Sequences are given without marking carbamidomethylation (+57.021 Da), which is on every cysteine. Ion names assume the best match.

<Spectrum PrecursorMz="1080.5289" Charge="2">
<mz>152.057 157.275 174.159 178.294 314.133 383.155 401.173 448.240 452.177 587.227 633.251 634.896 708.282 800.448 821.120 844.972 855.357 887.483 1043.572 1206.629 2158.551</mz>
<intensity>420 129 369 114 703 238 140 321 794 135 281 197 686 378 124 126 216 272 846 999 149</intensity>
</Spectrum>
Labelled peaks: 1206.629 is y12; 1043.572 is y11; 314.133 is b3; 708.282 is b7; 800.448 is y8; 448.240 is y4; 633.251 is b6-H2O; 887.483 is y9; 383.155 is b4-H2O; 855.357 is b8; 401.173 is b4
Peptide candidates:
  (+42.01)-AAESSYGFVYGVSGPVVTAEK, fairly high
Modifications: acetylation on the N-terminus; Molecular formula: C98H146N22O33; Calculated mass: 2159.0423 Da; Mass error: +0.5 ppm; Intensity explained: 67%; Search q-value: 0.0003; Protein's organism: Caenorhabditis elegans; Neutral mass: 2159.043 Da; Residues the ladder does not order: A1-E3, S5-G7, G11-V12, G14-V17, T18-K21

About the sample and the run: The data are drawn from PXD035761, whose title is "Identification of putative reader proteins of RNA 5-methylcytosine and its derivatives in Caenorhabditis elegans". Material from Caenorhabditis elegans was analysed. Digestion of the proteins employed trypsin. The mass spectrometer used for acquisition was Q Exactive. Note that fragments of known charge are reported as if singly charged.